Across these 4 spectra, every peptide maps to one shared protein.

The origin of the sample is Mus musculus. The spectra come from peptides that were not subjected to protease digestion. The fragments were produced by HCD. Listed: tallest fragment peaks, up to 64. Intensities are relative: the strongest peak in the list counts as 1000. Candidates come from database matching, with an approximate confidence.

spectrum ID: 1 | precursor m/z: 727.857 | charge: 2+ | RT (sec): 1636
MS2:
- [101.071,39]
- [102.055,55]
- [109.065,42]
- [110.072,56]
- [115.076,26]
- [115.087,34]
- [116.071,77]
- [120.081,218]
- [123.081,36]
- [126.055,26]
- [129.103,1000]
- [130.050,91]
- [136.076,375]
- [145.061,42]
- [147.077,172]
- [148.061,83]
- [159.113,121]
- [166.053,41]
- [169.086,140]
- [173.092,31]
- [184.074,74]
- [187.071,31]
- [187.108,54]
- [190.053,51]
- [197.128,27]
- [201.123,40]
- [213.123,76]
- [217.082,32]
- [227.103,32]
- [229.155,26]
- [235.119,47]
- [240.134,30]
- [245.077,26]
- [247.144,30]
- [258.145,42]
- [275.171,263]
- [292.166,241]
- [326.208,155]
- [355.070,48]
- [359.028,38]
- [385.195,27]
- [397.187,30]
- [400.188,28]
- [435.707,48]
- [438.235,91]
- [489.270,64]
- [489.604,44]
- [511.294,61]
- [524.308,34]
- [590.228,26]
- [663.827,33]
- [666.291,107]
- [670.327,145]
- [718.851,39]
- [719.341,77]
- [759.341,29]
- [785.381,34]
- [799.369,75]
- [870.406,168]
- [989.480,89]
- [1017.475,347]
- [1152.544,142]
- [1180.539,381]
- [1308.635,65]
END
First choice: NNRVADEAFYKQ
Chance of being right: 0.99
Also possible: none in contention
What each peak is:
* 101.071 = imm(Q)
* 102.055 = imm(E)
* 120.081 = imm(F)
* 130.050 = y(1)-NH3
* 136.076 = imm(Y)
* 147.077 = y(1)
* 187.071 = internal AD
* 217.082 = internal DE-CO
* 245.077 = internal DE
* 258.145 = y(2)-NH3
* 275.171 = y(2)
* 292.166 = internal YK
* 385.195 = b(3)
* 400.188 = b(7) 2+
* 435.707 = b(8) 2+
* 438.235 = y(3)
* 670.327 = b(6)
* 718.851 = precursor-H2O 2+
* 719.341 = precursor-NH3 2+
* 785.381 = y(6)
* 799.369 = b(7)
* 870.406 = b(8)
* 989.480 = a(9)
* 1017.475 = b(9)
* 1152.544 = a(10)
* 1180.539 = b(10)
* 1308.635 = b(11)

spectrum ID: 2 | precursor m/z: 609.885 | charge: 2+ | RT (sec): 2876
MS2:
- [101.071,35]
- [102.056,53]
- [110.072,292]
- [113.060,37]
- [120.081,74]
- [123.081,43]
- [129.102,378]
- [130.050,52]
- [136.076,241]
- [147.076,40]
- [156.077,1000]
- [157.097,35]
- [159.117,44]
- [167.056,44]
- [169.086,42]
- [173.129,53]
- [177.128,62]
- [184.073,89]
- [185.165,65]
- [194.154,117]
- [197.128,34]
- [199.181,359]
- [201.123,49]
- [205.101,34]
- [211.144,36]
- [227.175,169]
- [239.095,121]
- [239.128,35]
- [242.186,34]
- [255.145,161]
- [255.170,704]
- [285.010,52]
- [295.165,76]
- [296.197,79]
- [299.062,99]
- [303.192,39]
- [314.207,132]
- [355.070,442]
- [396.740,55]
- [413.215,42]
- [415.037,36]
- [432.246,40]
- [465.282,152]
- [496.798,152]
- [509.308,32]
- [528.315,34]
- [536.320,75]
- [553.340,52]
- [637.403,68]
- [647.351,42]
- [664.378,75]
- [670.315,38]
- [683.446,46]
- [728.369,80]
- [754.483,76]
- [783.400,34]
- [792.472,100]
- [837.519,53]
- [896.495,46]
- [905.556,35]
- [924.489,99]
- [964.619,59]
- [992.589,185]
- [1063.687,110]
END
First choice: LISLKQAPLVH
Chance of being right: 0.99
Also possible: none in contention
What each peak is:
* 101.071 = imm(Q)
* 110.072 = imm(H)
* 156.077 = y(1)
* 173.129 = internal IS-CO
* 199.181 = a(2)
* 201.123 = internal IS
* 211.144 = internal PL
* 227.175 = b(2)
* 242.186 = internal LK
* 255.145 = y(2)
* 296.197 = b(3)-H2O
* 314.207 = b(3)
* 396.740 = y(7) 2+
* 465.282 = y(4)
* 496.798 = y(9) 2+
* 536.320 = y(5)
* 553.340 = y(10) 2+
* 647.351 = y(6)-NH3
* 664.378 = y(6)
* 683.446 = b(6)
* 754.483 = b(7)
* 792.472 = y(7)
* 905.556 = y(8)
* 964.619 = b(9)
* 992.589 = y(9)
* 1063.687 = b(10)

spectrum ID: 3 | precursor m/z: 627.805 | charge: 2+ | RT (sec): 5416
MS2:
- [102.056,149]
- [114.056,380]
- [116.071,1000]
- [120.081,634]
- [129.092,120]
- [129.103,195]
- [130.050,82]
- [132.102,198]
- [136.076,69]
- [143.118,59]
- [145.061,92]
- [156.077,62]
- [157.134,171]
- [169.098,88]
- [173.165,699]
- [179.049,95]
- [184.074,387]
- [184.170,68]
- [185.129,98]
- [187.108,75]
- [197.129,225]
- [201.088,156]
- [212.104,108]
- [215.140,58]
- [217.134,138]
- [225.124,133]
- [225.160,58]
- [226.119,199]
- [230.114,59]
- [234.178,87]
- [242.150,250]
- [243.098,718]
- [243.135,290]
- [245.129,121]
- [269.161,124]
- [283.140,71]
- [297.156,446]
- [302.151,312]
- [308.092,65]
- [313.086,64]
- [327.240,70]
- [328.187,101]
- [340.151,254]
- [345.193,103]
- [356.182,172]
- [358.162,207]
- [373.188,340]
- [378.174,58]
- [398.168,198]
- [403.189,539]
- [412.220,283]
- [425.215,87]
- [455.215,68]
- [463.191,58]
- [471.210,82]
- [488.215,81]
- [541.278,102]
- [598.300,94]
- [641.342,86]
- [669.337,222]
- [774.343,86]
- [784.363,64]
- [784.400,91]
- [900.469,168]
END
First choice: [+42.0106]-AELDPFGAPAGAP
Chance of being right: 0.99
Also possible: none in contention
What each peak is:
* 102.056 = imm(E)
* 114.056 = b(1)
* 116.071 = y(1)
* 120.081 = imm(F)
* 169.098 = y(2)-H2O
* 187.108 = y(2)
* 226.119 = y(3)-H2O
* 243.098 = b(2)
* 297.156 = y(4)-H2O
* 302.151 = internal PFG
* 328.187 = a(3)
* 340.151 = internal ELD-H2O
* 356.182 = b(3)
* 358.162 = internal ELD
* 373.188 = internal PFGA
* 412.220 = y(5)
* 455.215 = internal ELDP
* 471.210 = b(4)
* 541.278 = internal PFGAPA
* 784.400 = y(9)

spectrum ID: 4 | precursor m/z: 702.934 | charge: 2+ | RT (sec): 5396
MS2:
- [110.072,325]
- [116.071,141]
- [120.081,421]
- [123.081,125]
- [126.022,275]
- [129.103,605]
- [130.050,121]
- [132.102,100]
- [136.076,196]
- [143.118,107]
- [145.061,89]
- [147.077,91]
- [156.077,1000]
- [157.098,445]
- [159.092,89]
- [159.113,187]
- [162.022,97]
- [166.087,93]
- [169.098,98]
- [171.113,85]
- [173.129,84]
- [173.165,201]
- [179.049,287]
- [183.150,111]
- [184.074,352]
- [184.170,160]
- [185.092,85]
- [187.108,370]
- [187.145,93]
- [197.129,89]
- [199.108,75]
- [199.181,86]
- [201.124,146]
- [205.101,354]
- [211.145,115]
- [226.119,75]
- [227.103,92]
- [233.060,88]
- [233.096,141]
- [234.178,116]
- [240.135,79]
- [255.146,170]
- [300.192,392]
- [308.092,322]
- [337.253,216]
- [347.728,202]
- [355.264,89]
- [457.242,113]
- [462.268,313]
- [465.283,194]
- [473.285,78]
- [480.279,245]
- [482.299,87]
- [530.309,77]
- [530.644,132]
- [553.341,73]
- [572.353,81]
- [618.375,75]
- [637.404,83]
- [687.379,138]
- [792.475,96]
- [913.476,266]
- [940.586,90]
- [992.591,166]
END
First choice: SVLISLKQAPLVH
Chance of being right: 0.99
Also possible: none in contention
What each peak is:
* 110.072 = imm(H)
* 156.077 = y(1)
* 159.113 = a(2)
* 169.098 = b(2)-H2O
* 187.108 = b(2)
* 255.146 = y(2)
* 300.192 = b(3)
* 465.283 = y(4)
* 482.299 = b(5)-H2O
* 553.341 = y(10) 2+
* 792.475 = y(7)
* 940.586 = b(9)
* 992.591 = y(9)

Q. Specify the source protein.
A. Clathrin light chain A (Clta, O08585).

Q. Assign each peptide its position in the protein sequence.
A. AELDPFGAPAGAP (2-14), NNRVADEAFYKQ (159-170), SVLISLKQAPLVH (223-235), LISLKQAPLVH (225-235).

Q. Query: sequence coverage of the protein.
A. They cover 16% of the protein, 38 of its 235 residues.